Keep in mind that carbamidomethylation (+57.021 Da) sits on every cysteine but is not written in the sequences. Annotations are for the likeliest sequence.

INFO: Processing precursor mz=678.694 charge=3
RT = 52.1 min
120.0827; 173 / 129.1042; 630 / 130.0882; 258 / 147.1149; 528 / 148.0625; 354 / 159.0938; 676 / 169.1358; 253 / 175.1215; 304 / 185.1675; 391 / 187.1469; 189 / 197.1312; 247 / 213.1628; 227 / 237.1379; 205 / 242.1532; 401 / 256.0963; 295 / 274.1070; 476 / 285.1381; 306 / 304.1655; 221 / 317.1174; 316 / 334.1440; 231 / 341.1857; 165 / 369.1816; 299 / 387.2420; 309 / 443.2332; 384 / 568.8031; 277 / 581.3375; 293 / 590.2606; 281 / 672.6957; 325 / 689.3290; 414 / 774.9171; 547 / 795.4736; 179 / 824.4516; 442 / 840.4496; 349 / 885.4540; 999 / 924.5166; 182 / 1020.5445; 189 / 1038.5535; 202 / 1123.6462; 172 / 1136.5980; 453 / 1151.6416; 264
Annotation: y1 +K = 147.1149 | y5 = 581.3375 | y7 +TI = 795.4736 | y8 +E = 924.5166 | y10 +PD = 1136.5980 | y10²⁺ = 568.8031 | y13²⁺ +HFK = 774.9171 | y14²⁺ +V = 824.4516 | b3 +N[Deamidated]GT = 274.1070 | y1-H2O = 129.1042 | y1-NH3 = 130.0882 | b3-H2O = 256.0963 | b4-H2O = 369.1816 | parent-H2O³⁺ = 672.6957 | internal KPD = 341.1857 | F immonium = 120.0827
Proposed peptide: N[Deamidated]GTIVHFKPDETIFSTVK
Conf.: strong, 85%
PTMs: deamidation on N1
Elemental formula: C93H144N22O29
Theoretical neutral mass: 2033.0470 Da
Share of listed intensity explained: 41%
Bond coverage: 8 of 17
Source protein: DNA topoisomerase 4 subunit B (parE, A0AAW8RG15)
Residues: 167-184
Organism: Carnobacterium divergens

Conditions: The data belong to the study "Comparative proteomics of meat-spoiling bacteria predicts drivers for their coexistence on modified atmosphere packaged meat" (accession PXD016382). Recorded for this sample: material: bacterial cells; medium: meat simulation medium; time: exponential growth phase. Protein digestion was performed with trypsin. MS/MS on Q Exactive HF-X, fragmentation by HCD.